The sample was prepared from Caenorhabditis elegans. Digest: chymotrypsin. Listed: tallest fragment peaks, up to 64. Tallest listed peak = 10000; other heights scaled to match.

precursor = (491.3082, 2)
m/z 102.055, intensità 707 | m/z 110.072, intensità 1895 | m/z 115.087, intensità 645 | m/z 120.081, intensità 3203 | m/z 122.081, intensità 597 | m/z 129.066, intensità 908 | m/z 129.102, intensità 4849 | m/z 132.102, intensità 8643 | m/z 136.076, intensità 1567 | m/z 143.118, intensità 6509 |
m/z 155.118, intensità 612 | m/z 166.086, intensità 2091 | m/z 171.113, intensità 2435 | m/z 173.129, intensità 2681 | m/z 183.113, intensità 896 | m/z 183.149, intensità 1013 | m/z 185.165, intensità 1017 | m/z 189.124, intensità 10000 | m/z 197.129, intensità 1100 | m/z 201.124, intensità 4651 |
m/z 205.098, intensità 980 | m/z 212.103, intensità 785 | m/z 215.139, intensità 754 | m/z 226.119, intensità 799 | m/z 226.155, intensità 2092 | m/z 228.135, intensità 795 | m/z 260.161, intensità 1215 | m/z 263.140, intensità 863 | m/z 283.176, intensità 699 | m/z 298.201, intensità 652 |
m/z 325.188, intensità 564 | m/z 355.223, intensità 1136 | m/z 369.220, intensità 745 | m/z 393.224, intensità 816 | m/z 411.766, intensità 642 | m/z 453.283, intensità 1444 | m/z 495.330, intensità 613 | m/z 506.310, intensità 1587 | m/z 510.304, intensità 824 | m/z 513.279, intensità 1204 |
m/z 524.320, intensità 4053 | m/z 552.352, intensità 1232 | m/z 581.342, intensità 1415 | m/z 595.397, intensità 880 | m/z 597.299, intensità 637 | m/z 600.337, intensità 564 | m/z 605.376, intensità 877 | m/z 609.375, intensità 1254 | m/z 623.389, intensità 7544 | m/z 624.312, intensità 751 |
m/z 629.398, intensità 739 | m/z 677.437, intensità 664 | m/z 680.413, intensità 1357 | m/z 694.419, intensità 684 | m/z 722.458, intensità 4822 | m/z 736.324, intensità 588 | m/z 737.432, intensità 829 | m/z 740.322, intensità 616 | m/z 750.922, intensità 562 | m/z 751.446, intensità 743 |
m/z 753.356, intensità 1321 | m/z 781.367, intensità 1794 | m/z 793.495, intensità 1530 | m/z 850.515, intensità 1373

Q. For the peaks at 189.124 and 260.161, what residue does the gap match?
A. They sit 71.037 apart, and that matches alanine (A) (residue mass 71.037).

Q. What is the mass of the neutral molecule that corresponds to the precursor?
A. With 1.00728 as the proton mass, (m/z − 1.00728) × 2 = 980.602 Da.

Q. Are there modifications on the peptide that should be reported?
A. The answer is no.

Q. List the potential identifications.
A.
1. LGGPKAVVAGL 99%

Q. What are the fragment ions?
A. int AG at 129.066, y1+ at 132.102, a2+ at 143.118, b2+ at 171.113, y2+ at 189.124, int GGP at 212.103, int PK at 226.155, b3+ at 228.135, y3+ at 260.161, int GPK at 283.176, b4+ at 325.188, b5+ at 453.283, int PKAVV at 495.330, b6-H2O+ at 506.310, b6+ at 524.320, a7+ at 595.397, b7-H2O+ at 605.376, b7+ at 623.389, b8+ at 722.458, b9+ at 793.495, b10+ at 850.515

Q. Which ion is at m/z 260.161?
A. mz=260.161; ion=y3+; description=the last 3 residues (AGL), charge 1+

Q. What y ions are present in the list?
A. y1, y2 and y3.